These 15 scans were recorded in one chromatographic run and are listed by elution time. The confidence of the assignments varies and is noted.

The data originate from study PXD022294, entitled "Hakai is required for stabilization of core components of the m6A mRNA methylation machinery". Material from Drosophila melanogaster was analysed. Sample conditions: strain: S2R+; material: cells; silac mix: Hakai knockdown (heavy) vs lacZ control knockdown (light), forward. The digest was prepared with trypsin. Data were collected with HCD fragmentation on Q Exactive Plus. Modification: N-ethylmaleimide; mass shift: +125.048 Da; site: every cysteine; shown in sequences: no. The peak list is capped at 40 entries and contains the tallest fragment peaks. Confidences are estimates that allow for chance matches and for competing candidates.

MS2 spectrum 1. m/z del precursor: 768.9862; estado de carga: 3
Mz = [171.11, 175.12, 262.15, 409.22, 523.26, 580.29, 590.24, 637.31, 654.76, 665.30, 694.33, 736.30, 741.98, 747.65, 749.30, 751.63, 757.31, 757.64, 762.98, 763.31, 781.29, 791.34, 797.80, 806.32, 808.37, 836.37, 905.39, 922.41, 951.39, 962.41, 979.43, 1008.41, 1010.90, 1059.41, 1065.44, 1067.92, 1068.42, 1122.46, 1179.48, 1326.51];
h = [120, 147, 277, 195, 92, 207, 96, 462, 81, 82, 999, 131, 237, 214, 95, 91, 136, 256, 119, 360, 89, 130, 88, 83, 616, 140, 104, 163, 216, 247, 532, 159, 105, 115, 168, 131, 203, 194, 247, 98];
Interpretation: GLNGGEHGGGN(+0.98)GGGGM(+15.99)GNNGGGNFSR
Confidence in the match: confident, 98%
Theoretical neutral mass: 2303.9322 Da | Bond coverage: 19 of 25 | Organism: Drosophila melanogaster | Observed mass: 2303.937 Da
Fragment assignments:
* 171.11 = b2+
* 175.12 = y1+
* 262.15 = y2+
* 409.22 = y3+
* 523.26 = y4+
* 580.29 = y5+
* 590.24 = b15++
* 637.31 = y6+
* 654.76 = b16-H2O++
* 665.30 = b7+
* 694.33 = y7+
* 747.65 = parent-CH4SO+++
* 749.30 = b18++
* 762.98 = parent-H2O+++
* 763.31 = parent-NH3+++
* 791.34 = y8-NH3+
* 797.80 = b19-NH3++
* 806.32 = b19++
* 808.37 = y8+
* 836.37 = b10+
* 905.39 = y9-NH3+
* 922.41 = y9+
* 951.39 = b11+
* 962.41 = y10-NH3+
* 979.43 = y10+
* 1008.41 = b12+
* 1010.90 = y23++
* 1059.41 = y24-NH3++
* 1065.44 = b13+
* 1067.92 = y24++
* 1068.42 = y24++ isotope
* 1122.46 = b14+
* 1179.48 = b15+
* 1326.51 = b16+

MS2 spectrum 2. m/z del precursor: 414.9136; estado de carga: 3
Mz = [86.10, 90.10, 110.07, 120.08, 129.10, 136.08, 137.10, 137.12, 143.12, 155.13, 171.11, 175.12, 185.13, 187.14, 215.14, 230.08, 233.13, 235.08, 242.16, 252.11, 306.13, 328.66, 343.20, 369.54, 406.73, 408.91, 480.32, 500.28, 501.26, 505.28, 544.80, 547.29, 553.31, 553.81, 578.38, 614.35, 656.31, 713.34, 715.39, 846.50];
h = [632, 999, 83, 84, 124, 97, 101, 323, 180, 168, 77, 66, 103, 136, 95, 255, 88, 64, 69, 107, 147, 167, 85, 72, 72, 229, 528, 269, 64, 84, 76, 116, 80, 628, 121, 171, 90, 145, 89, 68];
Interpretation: K(+8.01)PYMR(+10.01)PPLSK(+8.01)
Confidence in the match: confident, 99%
Theoretical neutral mass: 1241.7165 Da | Bond coverage: 5 of 9 | Observed mass: 1241.719 Da
Fragment assignments:
* 86.10 = immonium L/I
* 136.08 = immonium Y
* 137.12 = y1-H2O+
* 155.13 = y1+
* 242.16 = y2+
* 369.54 = y9+++
* 408.91 = parent-H2O+++
* 505.28 = y8++
* 544.80 = b9++
* 553.81 = y9++
* 846.50 = y7+

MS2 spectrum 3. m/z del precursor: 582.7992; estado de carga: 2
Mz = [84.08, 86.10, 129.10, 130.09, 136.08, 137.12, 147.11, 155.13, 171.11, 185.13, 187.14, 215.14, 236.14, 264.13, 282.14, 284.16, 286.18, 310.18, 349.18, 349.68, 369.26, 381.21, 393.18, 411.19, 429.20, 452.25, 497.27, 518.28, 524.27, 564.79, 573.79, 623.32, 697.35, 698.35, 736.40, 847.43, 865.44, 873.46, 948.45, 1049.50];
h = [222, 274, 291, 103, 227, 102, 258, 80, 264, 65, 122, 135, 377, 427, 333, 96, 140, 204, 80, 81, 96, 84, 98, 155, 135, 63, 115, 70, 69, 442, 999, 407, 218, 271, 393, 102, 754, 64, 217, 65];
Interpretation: (+42.01)-EKELGNAAYK
Confidence in the match: fairly confident, 85%
Theoretical neutral mass: 1163.5823 Da | Bond coverage: 8 of 9 | Organism: Drosophila melanogaster | Observed mass: 1163.584 Da
Fragment assignments:
* 84.08 = immonium K-NH3
* 86.10 = immonium L/I
* 129.10 = y1-H2O+
* 130.09 = y1-NH3+
* 136.08 = immonium Y
* 147.11 = y1+
* 171.11 = internal LG
* 282.14 = b2-H2O+
* 310.18 = y2+
* 381.21 = y3+
* 411.19 = b3-H2O+
* 429.20 = b3+
* 452.25 = y4+
* 497.27 = y9++
* 524.27 = b4-H2O+
* 573.79 = parent-H2O++
* 623.32 = y6+
* 736.40 = y7+
* 847.43 = y8-H2O+
* 865.44 = y8+

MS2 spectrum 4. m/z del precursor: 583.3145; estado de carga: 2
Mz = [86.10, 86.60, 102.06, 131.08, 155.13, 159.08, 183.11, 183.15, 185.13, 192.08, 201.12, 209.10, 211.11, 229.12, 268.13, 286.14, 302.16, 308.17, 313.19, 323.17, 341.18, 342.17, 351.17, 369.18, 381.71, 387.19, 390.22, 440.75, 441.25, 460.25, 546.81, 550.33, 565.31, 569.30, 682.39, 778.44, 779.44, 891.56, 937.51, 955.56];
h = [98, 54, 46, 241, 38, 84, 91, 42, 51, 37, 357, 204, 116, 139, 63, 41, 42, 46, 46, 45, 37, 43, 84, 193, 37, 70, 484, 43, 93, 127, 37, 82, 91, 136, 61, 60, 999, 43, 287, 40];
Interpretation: EVGTPLQQQR(+10.01)
Confidence in the match: confident, 99%
Theoretical neutral mass: 1164.6127 Da | Bond coverage: 8 of 9 | Organism: Drosophila melanogaster | Observed mass: 1164.614 Da
Fragment assignments:
* 86.10 = immonium L/I
* 102.06 = a1+
* 131.08 = internal GT-CO
* 159.08 = internal GT
* 185.13 = y1+
* 201.12 = a2+
* 211.11 = b2-H2O+
* 229.12 = b2+
* 268.13 = b3-H2O+
* 286.14 = b3+
* 313.19 = y2+
* 369.18 = b4-H2O+
* 381.71 = y6-NH3++
* 387.19 = b4+
* 390.22 = y6++
* 440.75 = y7++
* 441.25 = y3+
* 460.25 = y8-H2O++
* 569.30 = y4+
* 682.39 = y5+
* 779.44 = y6+
* 937.51 = y8+

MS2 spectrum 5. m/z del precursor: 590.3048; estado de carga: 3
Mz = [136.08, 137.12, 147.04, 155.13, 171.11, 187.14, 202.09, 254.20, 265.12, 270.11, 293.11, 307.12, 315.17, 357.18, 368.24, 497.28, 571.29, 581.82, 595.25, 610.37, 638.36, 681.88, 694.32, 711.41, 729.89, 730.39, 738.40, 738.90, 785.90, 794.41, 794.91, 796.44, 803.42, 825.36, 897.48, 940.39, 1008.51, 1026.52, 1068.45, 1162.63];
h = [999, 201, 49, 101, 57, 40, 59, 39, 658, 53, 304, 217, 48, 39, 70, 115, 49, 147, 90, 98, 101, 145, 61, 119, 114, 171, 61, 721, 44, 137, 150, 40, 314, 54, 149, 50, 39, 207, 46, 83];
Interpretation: YENSLK(+8.01)EGETLENVK(+8.01)
Confidence in the match: confident, 99%
Theoretical neutral mass: 1767.8862 Da | Bond coverage: 13 of 14 | Observed mass: 1767.893 Da
Fragment assignments:
* 136.08 = immonium Y
* 137.12 = y1-H2O+
* 155.13 = y1+
* 254.20 = y2+
* 265.12 = a2+
* 293.11 = b2+
* 315.17 = internal NSL
* 357.18 = internal LEN
* 368.24 = y3+
* 497.28 = y4+
* 581.82 = y10++
* 610.37 = y5+
* 638.36 = y11++
* 681.88 = y12++
* 711.41 = y6+
* 729.89 = y13-H2O++
* 730.39 = y13-NH3++
* 738.90 = y13++
* 794.41 = y14-H2O++
* 794.91 = y14-NH3++
* 803.42 = y14++
* 897.48 = y8+
* 1008.51 = y9-H2O+
* 1026.52 = y9+
* 1162.63 = y10+

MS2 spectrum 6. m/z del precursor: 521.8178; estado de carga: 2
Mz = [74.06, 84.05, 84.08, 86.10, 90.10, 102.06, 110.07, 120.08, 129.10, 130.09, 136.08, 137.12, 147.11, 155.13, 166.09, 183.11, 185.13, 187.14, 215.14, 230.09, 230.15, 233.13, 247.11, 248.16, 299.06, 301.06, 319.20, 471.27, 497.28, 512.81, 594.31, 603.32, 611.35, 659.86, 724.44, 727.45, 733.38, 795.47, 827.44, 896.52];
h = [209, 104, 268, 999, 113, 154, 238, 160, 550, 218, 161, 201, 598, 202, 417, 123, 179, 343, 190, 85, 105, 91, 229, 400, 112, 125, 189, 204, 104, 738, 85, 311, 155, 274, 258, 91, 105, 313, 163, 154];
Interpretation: (+42.01)-LRDIAIATK
Confidence in the match: tentative, 60%
Observed mass: 1041.621 Da
Fragment assignments:
* 74.06 = immonium T
* 84.08 = immonium K-NH3
* 86.10 = immonium L/I
* 129.10 = y1-H2O+
* 130.09 = y1-NH3+
* 147.11 = y1+
* 185.13 = internal IA
* 230.15 = y2-H2O+
* 248.16 = y2+
* 319.20 = y3+
* 512.81 = parent-H2O++
* 611.35 = b5+
* 724.44 = b6+
* 795.47 = b7+
* 896.52 = b8+

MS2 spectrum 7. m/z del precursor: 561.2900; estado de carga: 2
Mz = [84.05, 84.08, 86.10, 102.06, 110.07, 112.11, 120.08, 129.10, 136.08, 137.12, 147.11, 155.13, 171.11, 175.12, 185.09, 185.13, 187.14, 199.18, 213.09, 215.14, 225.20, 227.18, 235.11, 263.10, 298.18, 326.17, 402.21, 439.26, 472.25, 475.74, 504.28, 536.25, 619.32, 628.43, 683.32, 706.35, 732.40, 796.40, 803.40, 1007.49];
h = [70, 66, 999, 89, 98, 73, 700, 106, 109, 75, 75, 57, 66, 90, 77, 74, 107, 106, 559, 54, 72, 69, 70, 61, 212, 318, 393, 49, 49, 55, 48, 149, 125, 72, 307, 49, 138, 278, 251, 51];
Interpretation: (+26.02)-EGILFVM(+15.99)DR
Confidence in the match: fairly confident, 90%
Theoretical neutral mass: 1120.5587 Da | Bond coverage: 5 of 8 | Organism: Drosophila melanogaster | Observed mass: 1120.565 Da
Fragment assignments:
* 84.05 = immonium E-H2O
* 86.10 = immonium L/I
* 102.06 = immonium E
* 120.08 = immonium F
* 171.11 = internal GI
* 175.12 = y1+
* 185.09 = a2+
* 199.18 = internal IL-CO
* 213.09 = b2+
* 227.18 = internal IL
* 298.18 = a3+
* 326.17 = b3+
* 439.26 = b4+
* 472.25 = y4-CH4SO+
* 536.25 = y4+
* 619.32 = y5-CH4SO+
* 683.32 = y5+
* 732.40 = y6-CH4SO+
* 796.40 = y6+

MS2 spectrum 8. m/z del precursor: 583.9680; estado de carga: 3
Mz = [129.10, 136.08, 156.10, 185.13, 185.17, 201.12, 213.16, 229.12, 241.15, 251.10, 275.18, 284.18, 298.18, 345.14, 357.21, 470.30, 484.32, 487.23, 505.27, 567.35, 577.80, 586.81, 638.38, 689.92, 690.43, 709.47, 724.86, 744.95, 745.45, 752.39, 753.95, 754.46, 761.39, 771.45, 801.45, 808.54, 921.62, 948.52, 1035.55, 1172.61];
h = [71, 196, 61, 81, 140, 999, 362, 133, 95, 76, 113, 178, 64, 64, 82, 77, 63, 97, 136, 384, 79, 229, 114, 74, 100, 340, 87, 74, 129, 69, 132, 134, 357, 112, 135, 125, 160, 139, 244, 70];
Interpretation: DISYVHSFYAPLTAR(+10.01)
Confidence in the match: confident, 99%
Theoretical neutral mass: 1748.8761 Da | Bond coverage: 10 of 14 | Organism: Drosophila melanogaster | Observed mass: 1748.882 Da
Fragment assignments:
* 136.08 = immonium Y
* 185.13 = y1+
* 201.12 = a2+
* 229.12 = b2+
* 251.10 = internal SY
* 275.18 = y5-H2O++
* 284.18 = y5++
* 357.21 = y3+
* 470.30 = y4+
* 487.23 = internal SYVH
* 567.35 = y5+
* 577.80 = y10-H2O++
* 586.81 = y10++
* 638.38 = y6+
* 752.39 = y13-H2O++
* 761.39 = y13++
* 801.45 = y7+
* 948.52 = y8+
* 1035.55 = y9+
* 1172.61 = y10+

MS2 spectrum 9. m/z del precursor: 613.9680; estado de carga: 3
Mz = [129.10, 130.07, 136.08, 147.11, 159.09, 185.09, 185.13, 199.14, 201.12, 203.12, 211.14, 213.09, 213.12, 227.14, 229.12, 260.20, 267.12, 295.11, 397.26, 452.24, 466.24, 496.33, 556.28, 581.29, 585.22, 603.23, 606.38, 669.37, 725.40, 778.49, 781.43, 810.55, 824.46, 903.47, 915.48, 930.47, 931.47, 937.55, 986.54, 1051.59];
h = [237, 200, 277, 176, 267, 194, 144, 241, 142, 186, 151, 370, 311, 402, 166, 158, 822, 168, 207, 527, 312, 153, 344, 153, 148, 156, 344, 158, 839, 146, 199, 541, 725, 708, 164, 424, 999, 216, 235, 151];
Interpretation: (+42.01)-TSEQDWNLVNDVHLK
Confidence in the match: fairly confident, 90%
Theoretical neutral mass: 1838.8799 Da | Bond coverage: 9 of 14 | Organism: Drosophila melanogaster | Observed mass: 1838.882 Da
Fragment assignments:
* 129.10 = y1-H2O+
* 147.11 = y1+
* 159.09 = immonium W
* 213.09 = b2-H2O+
* 260.20 = y2+
* 397.26 = y3+
* 496.33 = y4+
* 585.22 = b5-H2O+
* 603.23 = b5+
* 725.40 = y6+
* 824.46 = y7+
* 937.55 = y8+
* 1051.59 = y9+

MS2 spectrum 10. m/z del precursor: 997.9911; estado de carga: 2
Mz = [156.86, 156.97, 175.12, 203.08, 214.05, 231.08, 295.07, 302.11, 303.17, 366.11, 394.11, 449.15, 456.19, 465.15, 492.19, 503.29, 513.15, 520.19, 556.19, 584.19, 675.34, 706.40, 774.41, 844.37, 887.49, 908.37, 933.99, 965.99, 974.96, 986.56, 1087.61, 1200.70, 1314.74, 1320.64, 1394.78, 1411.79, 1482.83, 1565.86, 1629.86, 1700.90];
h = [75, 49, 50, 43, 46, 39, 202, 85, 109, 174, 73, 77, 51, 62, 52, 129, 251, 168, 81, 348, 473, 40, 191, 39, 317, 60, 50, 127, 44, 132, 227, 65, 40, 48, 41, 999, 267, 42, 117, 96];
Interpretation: MM(+31.99)AM(+15.99)APNLTVLVGDTVGAR
Confidence in the match: tentative, 50%
Close rivals: M(+31.99)MAM(+15.99)APNLTVLVGDTVGAR (tentative, 40%)
These differ only in where the modification sits.
Observed mass: 1993.968 Da
Fragment assignments (best match):
* 175.12 = y1+
* 295.07 = b2+
* 303.17 = y3+
* 366.11 = b3+
* 449.15 = b4-CH4SO+
* 503.29 = y5+
* 513.15 = b4+
* 520.19 = b5-CH4SO+
* 556.19 = a5+
* 584.19 = b5+
* 675.34 = y7+
* 706.40 = y14++
* 774.41 = y8+
* 844.37 = b8-CH4SO+
* 887.49 = y9+
* 908.37 = b8+
* 965.99 = parent-CH4SO++
* 986.56 = y10+
* 1087.61 = y11+
* 1200.70 = y12+
* 1314.74 = y13+
* 1320.64 = b12+
* 1411.79 = y14+
* 1482.83 = y15+
* 1565.86 = y16-CH4SO+
* 1629.86 = y16+
* 1700.90 = y17+

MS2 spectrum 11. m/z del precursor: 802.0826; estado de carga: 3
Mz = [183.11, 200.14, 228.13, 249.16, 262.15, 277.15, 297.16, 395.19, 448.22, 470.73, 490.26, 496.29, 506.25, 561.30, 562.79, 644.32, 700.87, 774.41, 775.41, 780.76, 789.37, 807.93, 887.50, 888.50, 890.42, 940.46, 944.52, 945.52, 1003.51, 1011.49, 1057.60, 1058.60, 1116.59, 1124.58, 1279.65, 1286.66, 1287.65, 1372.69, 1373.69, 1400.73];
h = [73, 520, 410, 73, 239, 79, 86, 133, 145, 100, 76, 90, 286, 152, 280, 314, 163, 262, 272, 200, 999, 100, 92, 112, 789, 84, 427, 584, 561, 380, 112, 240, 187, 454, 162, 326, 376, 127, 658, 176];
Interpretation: REPLPTMDAIYLITPSDESVR via the M+1 peak
Confidence in the match: fairly confident, 90%
Theoretical neutral mass: 2402.2152 Da | Bond coverage: 9 of 20 | Organism: Drosophila melanogaster | Observed mass: 2403.226 Da (M+1 peak)
Fragment assignments:
* 249.16 = internal IY-CO
* 277.15 = internal IY
* 395.19 = y7++
* 470.73 = b8++
* 490.26 = y4+
* 496.29 = b4+
* 506.25 = b9++
* 562.79 = b10++
* 644.32 = b11++
* 700.87 = b12++
* 789.37 = y7+
* 807.93 = b14++
* 890.42 = y8+
* 940.46 = b8+
* 1003.51 = y9+
* 1011.49 = b9+
* 1116.59 = y10+
* 1124.58 = b10+
* 1279.65 = y11+
* 1287.65 = b11+
* 1400.73 = b12+

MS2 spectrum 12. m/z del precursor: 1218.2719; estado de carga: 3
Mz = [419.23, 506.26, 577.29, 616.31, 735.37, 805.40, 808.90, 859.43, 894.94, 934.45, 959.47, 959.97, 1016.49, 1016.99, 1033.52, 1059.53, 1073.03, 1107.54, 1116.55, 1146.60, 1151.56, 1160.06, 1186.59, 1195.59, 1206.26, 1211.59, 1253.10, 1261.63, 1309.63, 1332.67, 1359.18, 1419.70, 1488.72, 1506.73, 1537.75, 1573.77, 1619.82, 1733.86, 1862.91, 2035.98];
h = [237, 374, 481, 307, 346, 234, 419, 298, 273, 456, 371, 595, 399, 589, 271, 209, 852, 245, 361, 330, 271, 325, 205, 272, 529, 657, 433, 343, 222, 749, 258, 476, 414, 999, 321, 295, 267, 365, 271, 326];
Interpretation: TLHCRPIASLDHFTAENLSSADLVEEVASGTNK via the M+2 peak
Confidence in the match: confident, 99%
Theoretical neutral mass: 3649.7682 Da | Bond coverage: 18 of 32 | Organism: Drosophila melanogaster | Observed mass: 3651.794 Da (M+2 peak)
Fragment assignments:
* 419.23 = y4+
* 506.26 = y5+
* 577.29 = y6+
* 735.37 = b12++
* 805.40 = y8+
* 808.90 = b13++
* 859.43 = b14++
* 894.94 = b15++
* 934.45 = y9+
* 959.47 = b16++
* 959.97 = b16++ isotope
* 1016.49 = b17++
* 1016.99 = b17++ isotope
* 1033.52 = y10+
* 1073.03 = b18++
* 1107.54 = b19-H2O++
* 1116.55 = b19++
* 1146.60 = y11+
* 1151.56 = b20-NH3++
* 1160.06 = b20++
* 1186.59 = b21-H2O++
* 1195.59 = b21++
* 1211.59 = parent-H2O+++
* 1253.10 = b22++
* 1261.63 = y12+
* 1309.63 = b23++
* 1332.67 = b11+
* 1359.18 = b24++
* 1419.70 = y14+
* 1488.72 = y15-H2O+
* 1506.73 = y15+
* 1537.75 = b27++
* 1619.82 = y16+
* 1733.86 = y17+
* 1862.91 = y18+

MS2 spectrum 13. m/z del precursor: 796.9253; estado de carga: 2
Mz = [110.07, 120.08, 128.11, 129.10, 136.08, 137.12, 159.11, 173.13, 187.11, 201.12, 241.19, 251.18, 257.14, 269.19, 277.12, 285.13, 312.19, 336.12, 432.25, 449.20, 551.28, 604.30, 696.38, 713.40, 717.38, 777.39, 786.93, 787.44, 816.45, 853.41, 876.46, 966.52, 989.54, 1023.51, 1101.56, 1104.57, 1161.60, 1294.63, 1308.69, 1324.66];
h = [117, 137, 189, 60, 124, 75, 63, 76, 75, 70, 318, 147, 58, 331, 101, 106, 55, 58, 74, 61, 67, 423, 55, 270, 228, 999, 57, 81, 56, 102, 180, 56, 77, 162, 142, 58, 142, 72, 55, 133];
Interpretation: (+42.01)-LLYGDLVPTSGM(+15.99)IR
Confidence in the match: tentative, 40%
Observed mass: 1591.836 Da
Fragment assignments:
* 128.11 = a1+
* 136.08 = immonium Y
* 241.19 = a2+
* 251.18 = b2-H2O+
* 269.19 = b2+
* 336.12 = internal YGD
* 432.25 = b3+
* 449.20 = internal LYGD
* 604.30 = b5+
* 713.40 = y7-CH4SO+
* 717.38 = b6+
* 777.39 = y7+
* 816.45 = b7+
* 876.46 = y8+
* 989.54 = y9+
* 1104.57 = y10+
* 1161.60 = y11+
* 1324.66 = y12+

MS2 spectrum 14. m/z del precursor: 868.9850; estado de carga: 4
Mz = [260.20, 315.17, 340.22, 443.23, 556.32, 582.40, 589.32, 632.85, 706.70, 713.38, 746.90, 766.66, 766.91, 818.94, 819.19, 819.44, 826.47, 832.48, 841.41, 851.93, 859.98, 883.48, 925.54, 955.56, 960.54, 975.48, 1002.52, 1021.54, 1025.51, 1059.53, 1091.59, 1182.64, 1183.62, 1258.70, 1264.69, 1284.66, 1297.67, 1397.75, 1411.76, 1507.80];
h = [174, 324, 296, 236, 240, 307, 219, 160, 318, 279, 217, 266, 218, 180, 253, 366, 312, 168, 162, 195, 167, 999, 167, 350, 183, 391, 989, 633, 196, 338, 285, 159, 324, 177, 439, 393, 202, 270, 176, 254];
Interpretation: VVPLPTEEELKANTAIPSAVFPSDHVALVADLK via the M+2 peak
Confidence in the match: fairly confident, 85%
Theoretical neutral mass: 3469.8708 Da | Bond coverage: 7 of 32 | Observed mass: 3471.911 Da (M+2 peak)
Fragment assignments:
* 260.20 = y2+
* 589.32 = y17+++
* 632.85 = y12++
* 818.94 = y31++++
* 819.19 = y31++++ isotope
* 819.44 = y31++++ 2nd isotope
* 826.47 = y24+++
* 883.48 = y17++
* 1021.54 = y29+++
* 1091.59 = y31+++
* 1264.69 = y12+
* 1411.76 = y13+

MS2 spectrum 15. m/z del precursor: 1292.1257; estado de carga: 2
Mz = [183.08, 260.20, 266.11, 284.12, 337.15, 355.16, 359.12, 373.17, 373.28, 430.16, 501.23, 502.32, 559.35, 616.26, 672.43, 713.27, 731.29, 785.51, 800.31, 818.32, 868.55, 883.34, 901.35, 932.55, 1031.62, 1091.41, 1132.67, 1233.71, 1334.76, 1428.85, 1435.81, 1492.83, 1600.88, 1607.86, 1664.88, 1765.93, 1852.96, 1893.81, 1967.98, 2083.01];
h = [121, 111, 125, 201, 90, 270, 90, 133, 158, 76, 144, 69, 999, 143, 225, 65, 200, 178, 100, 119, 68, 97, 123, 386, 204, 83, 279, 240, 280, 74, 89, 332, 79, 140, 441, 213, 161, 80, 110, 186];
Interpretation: (+42.01)-ASTAQDDSTGDGTTTTVM(+15.99)LIGELLK
Confidence in the match: fairly confident, 90%
Theoretical neutral mass: 2582.2269 Da | Bond coverage: 20 of 24 | Organism: Drosophila melanogaster | Observed mass: 2582.237 Da
Fragment assignments:
* 183.08 = b2-H2O+
* 260.20 = y2+
* 284.12 = b3-H2O+
* 355.16 = b4-H2O+
* 359.12 = internal QDD
* 373.17 = b4+
* 373.28 = y3+
* 430.16 = internal AQDD
* 501.23 = b5+
* 502.32 = y4+
* 559.35 = y5+
* 616.26 = b6+
* 672.43 = y6+
* 713.27 = b7-H2O+
* 731.29 = b7+
* 785.51 = y7+
* 800.31 = b8-H2O+
* 818.32 = b8+
* 868.55 = y8-CH4SO+
* 901.35 = b9-H2O+
* 932.55 = y8+
* 1031.62 = y9+
* 1091.41 = b11+
* 1132.67 = y10+
* 1233.71 = y11+
* 1334.76 = y12+
* 1435.81 = y13+
* 1492.83 = y14+
* 1600.88 = y16-CH4SO+
* 1607.86 = y15+
* 1664.88 = y16+
* 1765.93 = y17+
* 1852.96 = y18+
* 1893.81 = b19-H2O+
* 1967.98 = y19+
* 2083.01 = y20+